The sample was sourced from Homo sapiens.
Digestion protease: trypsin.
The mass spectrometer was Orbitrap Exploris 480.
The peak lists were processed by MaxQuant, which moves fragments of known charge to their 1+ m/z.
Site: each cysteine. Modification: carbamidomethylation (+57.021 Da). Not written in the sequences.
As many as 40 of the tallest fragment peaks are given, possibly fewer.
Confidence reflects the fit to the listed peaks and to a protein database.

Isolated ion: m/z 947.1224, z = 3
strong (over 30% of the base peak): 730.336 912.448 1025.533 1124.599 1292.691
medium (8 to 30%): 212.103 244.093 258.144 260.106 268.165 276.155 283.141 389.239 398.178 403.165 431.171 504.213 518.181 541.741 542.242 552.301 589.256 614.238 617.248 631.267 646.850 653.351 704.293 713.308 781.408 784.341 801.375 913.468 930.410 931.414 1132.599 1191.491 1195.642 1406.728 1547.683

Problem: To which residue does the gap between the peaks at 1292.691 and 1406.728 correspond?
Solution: Taking the difference yields 114.037, in agreement with asparagine (N), residue mass 114.043.

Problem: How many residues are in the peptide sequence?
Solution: It contains 24 residues.

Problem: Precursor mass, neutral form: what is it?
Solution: 2838.345 Da, found by subtracting 1.00728 from the m/z and multiplying the difference by 3.

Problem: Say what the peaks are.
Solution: 276.155 = y2 +EK; 389.239 = y3 +L; 552.301 = y4 +Y; 653.351 = y5 +T; 781.408 = y6 +Q; 912.448 = y7 +M; 1025.533 = y8 +I; 1124.599 = y9 +V; 1195.642 = y10 +A; 1292.691 = y11 +P; 646.850 = y11 2+; 1406.728 = y12 +N; 260.106 = b2 +VC; 431.171 = b4 +GN; 617.248 = b5 +W; 730.336 = b6 +L; 801.375 = b7 +A; 930.410 = b8 +E; 1191.491 = b10 +TC; 258.144 = y2-H2O; 713.308 = b6-NH3; 784.341 = b7-NH3; 589.256 = a5; 212.103 = NP internal; 244.093 = EN internal; 268.165 = PAV internal; 283.141 = NPA internal; 403.165 = CLE internal; 504.213 = ETCL internal; 518.181 = CGNW internal; 931.414 = b8 isotope

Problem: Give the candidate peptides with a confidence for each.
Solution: VCGNWLAETCLENPAVIMQTYLEK [0.99]

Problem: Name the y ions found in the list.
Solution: y2, y3, y4, y5, y6, y7, y8, y9, y10, y11 and y12.